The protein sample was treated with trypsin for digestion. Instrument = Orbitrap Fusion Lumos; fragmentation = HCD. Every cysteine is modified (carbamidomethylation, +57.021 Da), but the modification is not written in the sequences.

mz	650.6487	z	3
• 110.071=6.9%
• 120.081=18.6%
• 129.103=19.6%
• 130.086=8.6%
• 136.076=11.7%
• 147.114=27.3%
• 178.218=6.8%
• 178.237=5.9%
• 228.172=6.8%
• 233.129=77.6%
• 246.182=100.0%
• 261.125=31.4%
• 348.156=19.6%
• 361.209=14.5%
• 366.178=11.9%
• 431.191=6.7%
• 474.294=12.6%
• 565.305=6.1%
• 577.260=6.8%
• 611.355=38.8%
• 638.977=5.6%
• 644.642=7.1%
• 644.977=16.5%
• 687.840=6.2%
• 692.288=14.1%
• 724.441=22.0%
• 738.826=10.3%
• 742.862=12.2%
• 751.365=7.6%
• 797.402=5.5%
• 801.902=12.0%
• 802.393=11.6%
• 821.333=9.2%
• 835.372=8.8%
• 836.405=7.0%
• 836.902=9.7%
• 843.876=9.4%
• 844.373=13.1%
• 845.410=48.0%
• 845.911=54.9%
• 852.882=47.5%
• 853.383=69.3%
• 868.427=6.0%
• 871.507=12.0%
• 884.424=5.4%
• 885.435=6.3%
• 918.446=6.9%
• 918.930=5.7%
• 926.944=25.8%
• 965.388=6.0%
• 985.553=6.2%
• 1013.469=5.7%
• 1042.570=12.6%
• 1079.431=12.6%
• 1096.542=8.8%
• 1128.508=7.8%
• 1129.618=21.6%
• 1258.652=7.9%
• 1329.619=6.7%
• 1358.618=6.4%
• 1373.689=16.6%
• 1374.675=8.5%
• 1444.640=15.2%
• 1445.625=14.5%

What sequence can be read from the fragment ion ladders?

Given a precursor m/z of 650.6487 and a charge of 3+, the neutral mass equals 1948.924 Da.

Starting from water plus a proton (19.018), the y series reads from the C-terminus:
y1 147.114: +128.096 = K
y2 246.182: +99.068 = V
y3 361.209: +115.027 = D
y4 474.294: +113.085 = L/I
y5 611.355: +137.061 = H
y6 724.441: +113.086 = L/I
y7 871.507: +147.066 = F
y8 985.553: +114.046 = N
y9 1042.570: +57.017 = G
y10 1129.618: +87.048 = S
y11 1258.652: +129.034 = E
y12 1373.689: +115.037 = D
Step from the last y ion to MH+: 576.24 = a gap of unknown composition

The b ladder begins at 1.007 (a proton) and is read from the N-terminus:
b2 261.125: +260.118 = a mass that would fit L/I + M(+15.99), or P + Y
b3 348.156: +87.031 = S
b5 577.260: +229.104 = a mass that would fit Q + T
b6 692.288: +115.028 = D
b7 821.333: +129.045 = E
b9 965.388: +144.055 = a mass that would fit G + S
b10 1079.431: +114.043 = N

These steps get as far as [260.118 Da]S[229.104 Da]DESGNFLHLDVK, leaving the gaps open. Mass does not tell L from I, so L stands for either.

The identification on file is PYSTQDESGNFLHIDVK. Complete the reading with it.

260.118: PY, 260.116 by calculation
229.104: TQ, 229.106 by calculation
Whole peptide: calculated 1948.917 Da, measured 1948.924.

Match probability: 0.99
Fragment matches: 110.07: Imm-H | 120.08: Imm-F | 129.10: y1-H2O | 130.09: y1-NH3 | 136.08: Imm-Y | 147.11: y1 | 228.17: y2-H2O | 233.13: a2 | 246.18: y2 | 261.13: b2 | 348.16: b3 | 361.21: y3 | 366.18: int HID | 431.19: b4-H2O | 474.29: y4 | 565.31: y10^2 | 577.26: b5 | 611.36: y5 | 644.64: p-H2O^3 | 644.98: p-NH3^3 | 692.29: b6 | 724.44: y6 | 738.83: b13^2 | 742.86: y13-NH3^2 | 751.37: y13^2 | 801.90: y14^2 | 821.33: b7 | 836.41: y15-H2O^2 | 836.90: y15-NH3^2 | 843.88: b15-H2O^2 | 844.37: b15-NH3^2 | 845.41: y15^2 | 845.91: y15^2 13C | 852.88: b15^2 | 853.38: b15^2 13C | 871.51: y7 | 926.94: y16^2 | 965.39: b9 | 985.55: y8 | 1042.57: y9 | 1079.43: b10 | 1129.62: y10 | 1258.65: y11 | 1373.69: y12